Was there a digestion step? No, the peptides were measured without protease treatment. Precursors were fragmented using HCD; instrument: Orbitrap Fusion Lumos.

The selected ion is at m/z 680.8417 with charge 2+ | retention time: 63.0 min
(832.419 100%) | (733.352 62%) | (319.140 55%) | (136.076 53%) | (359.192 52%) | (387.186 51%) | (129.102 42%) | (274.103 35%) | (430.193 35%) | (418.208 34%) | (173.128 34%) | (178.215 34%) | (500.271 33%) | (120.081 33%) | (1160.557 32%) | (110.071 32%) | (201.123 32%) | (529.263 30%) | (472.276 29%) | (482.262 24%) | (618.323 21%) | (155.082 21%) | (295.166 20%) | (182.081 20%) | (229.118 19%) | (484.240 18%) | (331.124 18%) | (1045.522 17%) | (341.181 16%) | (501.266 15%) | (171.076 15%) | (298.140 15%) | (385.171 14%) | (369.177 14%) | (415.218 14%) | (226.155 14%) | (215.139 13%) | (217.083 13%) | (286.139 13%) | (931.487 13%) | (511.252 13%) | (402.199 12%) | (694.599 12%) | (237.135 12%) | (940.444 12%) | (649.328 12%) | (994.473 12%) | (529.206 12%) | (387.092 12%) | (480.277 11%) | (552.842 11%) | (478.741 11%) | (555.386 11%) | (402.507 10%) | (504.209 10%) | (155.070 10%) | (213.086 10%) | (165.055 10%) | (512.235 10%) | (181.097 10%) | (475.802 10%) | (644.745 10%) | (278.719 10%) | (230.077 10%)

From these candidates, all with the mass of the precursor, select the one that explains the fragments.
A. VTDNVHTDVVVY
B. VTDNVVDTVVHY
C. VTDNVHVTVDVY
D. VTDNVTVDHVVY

Answer: B, VTDNVVDTVVHY. Count the b and y ions that match: 8 for A, 12 for B, 8 for C and 8 for D.

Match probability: 99%
Fragment matches: 110.071 [imm(H)], 136.076 [imm(Y)], 173.128 [a2], 182.081 [y1], 201.123 [b2], 217.083 [internal TD], 230.077 [internal DN], 237.135 [internal VH], 298.140 [b3-H2O], 319.140 [y2], 331.124 [internal TDN], 402.199 [a4], 415.218 [internal VVDT], 418.208 [y3], 430.193 [b4], 501.266 [a5], 511.252 [b5-H2O], 512.235 [b5-NH3], 529.263 [b5], 618.323 [y5], 733.352 [y6], 832.419 [y7], 931.487 [y8], 1045.522 [y9], 1160.557 [y10]